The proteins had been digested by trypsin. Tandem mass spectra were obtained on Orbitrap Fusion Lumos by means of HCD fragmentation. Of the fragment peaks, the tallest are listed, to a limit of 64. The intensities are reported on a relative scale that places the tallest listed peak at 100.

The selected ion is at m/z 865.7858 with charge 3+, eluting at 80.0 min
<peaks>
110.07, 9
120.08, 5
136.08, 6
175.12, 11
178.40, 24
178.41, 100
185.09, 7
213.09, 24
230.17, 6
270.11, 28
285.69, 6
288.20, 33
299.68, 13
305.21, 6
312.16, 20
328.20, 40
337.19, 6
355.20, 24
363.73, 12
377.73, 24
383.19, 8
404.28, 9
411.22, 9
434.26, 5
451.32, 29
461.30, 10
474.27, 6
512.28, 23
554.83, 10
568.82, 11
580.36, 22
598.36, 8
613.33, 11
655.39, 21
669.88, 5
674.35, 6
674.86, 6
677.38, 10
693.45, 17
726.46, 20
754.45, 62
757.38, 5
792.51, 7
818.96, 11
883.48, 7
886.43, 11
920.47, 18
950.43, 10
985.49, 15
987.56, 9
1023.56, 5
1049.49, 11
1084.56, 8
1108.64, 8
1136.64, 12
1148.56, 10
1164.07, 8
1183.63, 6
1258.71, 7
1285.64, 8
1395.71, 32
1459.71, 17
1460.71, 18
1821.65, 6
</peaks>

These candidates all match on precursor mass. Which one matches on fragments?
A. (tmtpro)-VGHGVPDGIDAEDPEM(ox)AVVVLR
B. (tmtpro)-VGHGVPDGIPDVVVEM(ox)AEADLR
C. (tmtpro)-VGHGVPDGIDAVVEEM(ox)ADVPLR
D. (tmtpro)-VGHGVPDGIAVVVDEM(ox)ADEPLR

The answer is (tmtpro)-VGHGVPDGIPDVVVEM(ox)AEADLR, option B. Matched b and y ion counts: 15 for A, 21 for B, 15 for C and 15 for D.

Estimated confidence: secure
Matched peaks:
mz,ion
754.45,b5
328.20,b4^2+
288.20,y2
1395.71,y13-CH4SO
270.11,int(PDG)
377.73,b5^2+
512.28,b8^2+
655.39,b4
312.16,int(VPD)
726.46,a5
1460.71,y13 isotope
1459.71,y13
985.49,y9-CH4SO
299.68,b3^2+
1136.64,b9
1049.49,y9
568.82,b9^2+
175.12,y1
886.43,y8-CH4SO
950.43,y8
461.30,b2
1148.56,y10
411.22,int(PDVV)
110.07,imm H
404.28,b1
383.19,int(PDGI)
1108.64,a9
1084.56,y10-CH4SO
598.36,b3
674.35,y6
1183.63,y11-CH4SO
305.21,cleaved tag
674.86,b11^2+
474.27,y4
757.38,y7-CH4SO
1023.56,b8